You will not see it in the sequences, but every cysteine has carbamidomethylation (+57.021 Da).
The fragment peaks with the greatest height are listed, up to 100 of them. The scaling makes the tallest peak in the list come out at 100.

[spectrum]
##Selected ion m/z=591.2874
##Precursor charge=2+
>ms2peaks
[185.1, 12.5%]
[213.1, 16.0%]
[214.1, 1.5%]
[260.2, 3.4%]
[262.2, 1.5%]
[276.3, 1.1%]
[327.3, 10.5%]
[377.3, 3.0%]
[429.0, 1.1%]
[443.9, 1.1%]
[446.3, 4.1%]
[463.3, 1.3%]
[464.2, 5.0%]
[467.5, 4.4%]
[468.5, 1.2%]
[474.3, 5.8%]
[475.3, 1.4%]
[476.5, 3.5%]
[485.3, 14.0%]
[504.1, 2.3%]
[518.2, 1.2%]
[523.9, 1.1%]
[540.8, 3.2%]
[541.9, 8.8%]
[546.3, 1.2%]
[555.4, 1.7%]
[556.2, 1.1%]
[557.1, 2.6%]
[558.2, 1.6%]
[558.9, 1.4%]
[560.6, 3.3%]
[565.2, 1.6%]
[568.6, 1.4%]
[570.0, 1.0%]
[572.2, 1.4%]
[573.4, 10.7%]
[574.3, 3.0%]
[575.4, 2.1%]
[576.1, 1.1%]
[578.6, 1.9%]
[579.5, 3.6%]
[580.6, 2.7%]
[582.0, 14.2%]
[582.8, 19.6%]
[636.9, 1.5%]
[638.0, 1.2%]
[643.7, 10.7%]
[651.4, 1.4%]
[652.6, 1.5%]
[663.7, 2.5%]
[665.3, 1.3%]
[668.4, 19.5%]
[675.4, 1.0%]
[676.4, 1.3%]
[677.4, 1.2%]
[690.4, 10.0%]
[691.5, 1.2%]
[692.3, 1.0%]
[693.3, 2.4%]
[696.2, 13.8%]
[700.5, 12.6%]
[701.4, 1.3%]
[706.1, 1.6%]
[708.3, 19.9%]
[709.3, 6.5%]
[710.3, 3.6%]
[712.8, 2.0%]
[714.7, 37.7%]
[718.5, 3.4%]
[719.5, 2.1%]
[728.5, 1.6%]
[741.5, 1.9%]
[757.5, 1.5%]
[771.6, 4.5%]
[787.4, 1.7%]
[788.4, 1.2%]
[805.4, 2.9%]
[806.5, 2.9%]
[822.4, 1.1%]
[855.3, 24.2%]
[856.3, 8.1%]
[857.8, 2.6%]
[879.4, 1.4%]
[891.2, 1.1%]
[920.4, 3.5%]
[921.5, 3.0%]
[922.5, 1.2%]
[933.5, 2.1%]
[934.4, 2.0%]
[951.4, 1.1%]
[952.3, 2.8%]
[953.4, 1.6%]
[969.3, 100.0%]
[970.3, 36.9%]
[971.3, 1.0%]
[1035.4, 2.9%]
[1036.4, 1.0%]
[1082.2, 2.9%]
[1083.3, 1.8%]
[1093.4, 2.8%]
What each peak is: 464.2 y4, 708.3 y6 +DE, 855.3 y7 +F, 969.3 y8 +N, 485.3 y8^2+, 541.9 y9^2+ +I, 213.1 b2 +VI, 327.3 b3 +N, 474.3 b4 +F, 805.4 b7 +DES, 1035.4 b9 +TE, 952.3 y8-NH3, 185.1 a2, 475.3 b4 isotope, 709.3 y6 isotope, 856.3 y7 isotope, 953.4 y8-NH3 isotope, 970.3 y8 isotope, 1036.4 b9 isotope
Top candidate: VINFDESTEK, 99%
Molecular formula: C51H80N12O20 | Calculated mass: 1180.5612 Da | Mass error: -0.8 ppm | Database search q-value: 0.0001 | Residues the ladder does not order: D5-E6, T8-E9

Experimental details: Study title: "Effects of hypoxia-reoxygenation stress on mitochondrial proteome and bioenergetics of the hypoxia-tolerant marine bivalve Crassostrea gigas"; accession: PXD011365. The sample comes from Magallana gigas. Experimental condition: material: gill mitochondria; extract: phosphoprotein-enriched mitochondrial proteins. The enzyme used for digestion was trypsin. Fragment m/z values are accurate only to about 0.5.